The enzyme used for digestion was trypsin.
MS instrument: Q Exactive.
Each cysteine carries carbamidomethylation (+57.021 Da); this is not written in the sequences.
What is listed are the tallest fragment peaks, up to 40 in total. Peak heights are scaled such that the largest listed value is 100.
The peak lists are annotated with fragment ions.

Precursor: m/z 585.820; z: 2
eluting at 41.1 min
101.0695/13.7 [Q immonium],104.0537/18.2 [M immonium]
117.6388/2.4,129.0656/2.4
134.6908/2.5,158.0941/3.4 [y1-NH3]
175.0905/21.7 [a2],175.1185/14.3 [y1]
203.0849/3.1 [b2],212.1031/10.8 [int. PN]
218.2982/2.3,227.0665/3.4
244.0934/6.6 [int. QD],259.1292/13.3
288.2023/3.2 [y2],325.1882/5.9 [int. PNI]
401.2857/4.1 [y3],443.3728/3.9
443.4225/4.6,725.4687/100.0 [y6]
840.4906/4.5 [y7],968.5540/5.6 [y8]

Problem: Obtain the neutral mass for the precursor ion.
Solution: Evaluating 2 × (m/z − 1.00728) gives 1169.625 Da.

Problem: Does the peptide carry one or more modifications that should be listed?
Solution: The answer is no.

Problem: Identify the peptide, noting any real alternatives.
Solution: MAQDPNIIIR
ID confidence: 99%

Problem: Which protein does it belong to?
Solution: Glycosyl hydrolase family 13 catalytic domain-containing protein (HMPREF9195_02376, A0AA87NNQ5, Treponema medium), residues 1108 to 1117.

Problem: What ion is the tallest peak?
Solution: m/z 725.4687: y6, the last 6 residues (PNIIIR), charge 1+.

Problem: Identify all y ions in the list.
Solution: y1, y2, y3, y6, y7 and y8.